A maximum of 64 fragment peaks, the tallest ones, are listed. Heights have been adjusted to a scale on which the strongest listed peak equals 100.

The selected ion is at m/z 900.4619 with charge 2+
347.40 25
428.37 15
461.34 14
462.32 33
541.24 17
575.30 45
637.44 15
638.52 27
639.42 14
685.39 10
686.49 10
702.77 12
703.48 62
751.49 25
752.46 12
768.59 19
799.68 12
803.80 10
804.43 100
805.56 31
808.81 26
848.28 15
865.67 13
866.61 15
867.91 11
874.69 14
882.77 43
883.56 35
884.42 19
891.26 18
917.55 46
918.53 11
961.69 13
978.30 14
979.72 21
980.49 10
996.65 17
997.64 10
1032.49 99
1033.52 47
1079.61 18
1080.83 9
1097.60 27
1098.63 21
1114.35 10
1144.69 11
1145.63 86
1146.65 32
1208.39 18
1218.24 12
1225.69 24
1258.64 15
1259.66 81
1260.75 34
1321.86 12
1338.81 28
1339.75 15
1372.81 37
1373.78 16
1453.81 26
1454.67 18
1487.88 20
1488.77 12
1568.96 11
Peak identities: 462.32 y4+, 575.30 y5+ +I, 703.48 y6+ +Q, 804.43 y7+ +T, 917.55 y8+ +L, 1032.49 y9+ +D, 1145.63 y10+ +L, 1259.66 y11+ +N, 1372.81 y12+ +L, 1487.88 y13+ +D, 428.37 b5+, 541.24 b6+ +L, 768.59 b8+ +NL, 996.65 b10+ +DL, 1097.60 b11+ +T, 1225.69 b12+ +Q, 1338.81 b13+ +I, 1453.81 b14+ +D, 1568.96 b15+ +N[Deamidated], 685.39 y6-H2O+, 637.44 b7-H2O+, 751.49 b8-NH3+, 1079.61 b11-H2O+, 752.46 b8-NH3+ M+1, 805.56 y7+ M+1, 918.53 y8+ M+1, 997.64 b10+ M+1, 1033.52 y9+ M+1, 1098.63 b11+ M+1, 1146.65 y10+ M+1, 1260.75 y11+ M+1, 1339.75 b13+ M+1, 1373.78 y12+ M+1, 1454.67 b14+ M+1, 1488.77 y13+ M+1
Best candidate: LAGADLNLDLTQIDN[Deamidated]GR (highly likely, 95%)
Molecular formula: C75H126N22O29; Precursor error: +1.7 ppm; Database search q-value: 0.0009; Measured neutral mass: 1798.909 Da; Residues whose order the peaks leave open: L1-A4, G16-R17

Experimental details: Organisms in this study: Bathymodiolus thermophilus and Bathymodiolus azoricus. Sample conditions: material: gill tissue. Proteolysis was carried out with trypsin. Low-resolution MS/MS; allow 0.5 m/z on fragment masses.